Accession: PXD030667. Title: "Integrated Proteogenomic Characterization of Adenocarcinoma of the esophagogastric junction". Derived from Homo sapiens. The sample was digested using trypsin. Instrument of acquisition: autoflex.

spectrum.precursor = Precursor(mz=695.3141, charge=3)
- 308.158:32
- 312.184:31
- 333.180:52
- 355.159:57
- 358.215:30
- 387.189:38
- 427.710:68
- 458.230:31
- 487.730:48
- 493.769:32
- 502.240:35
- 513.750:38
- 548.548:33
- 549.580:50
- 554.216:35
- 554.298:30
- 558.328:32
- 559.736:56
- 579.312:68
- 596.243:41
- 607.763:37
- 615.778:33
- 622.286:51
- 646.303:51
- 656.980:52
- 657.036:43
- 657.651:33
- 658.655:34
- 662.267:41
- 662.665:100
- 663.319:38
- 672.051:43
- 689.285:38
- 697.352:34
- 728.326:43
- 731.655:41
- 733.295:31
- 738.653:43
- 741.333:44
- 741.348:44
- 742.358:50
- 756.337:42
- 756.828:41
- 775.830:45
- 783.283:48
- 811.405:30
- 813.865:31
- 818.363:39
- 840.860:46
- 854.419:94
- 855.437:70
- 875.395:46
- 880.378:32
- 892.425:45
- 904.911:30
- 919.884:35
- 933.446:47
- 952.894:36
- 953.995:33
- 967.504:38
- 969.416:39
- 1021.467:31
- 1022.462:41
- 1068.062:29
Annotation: parent-H3PO4^3 at 662.665, b7 at 854.419, b7^2 at 427.710, y5 at 579.312, internal-EPQ at 355.159, y3 at 333.180, b6 at 741.348, y12-NH3^2 at 728.326, b13-NH3^2 at 818.363, b16^2 at 969.416, y11-H2O^2 at 663.319, b3 at 387.189, b8 at 967.504, y10^2 at 615.778, b15^2 at 904.911
First choice: KEEPQELLQS[Phospho]QDFVGEK (0.99)
Modifications: phosphorylation on S10
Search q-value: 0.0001
Order taken from the database: K1-E3, P4-E6, Q9-D12, F13-V14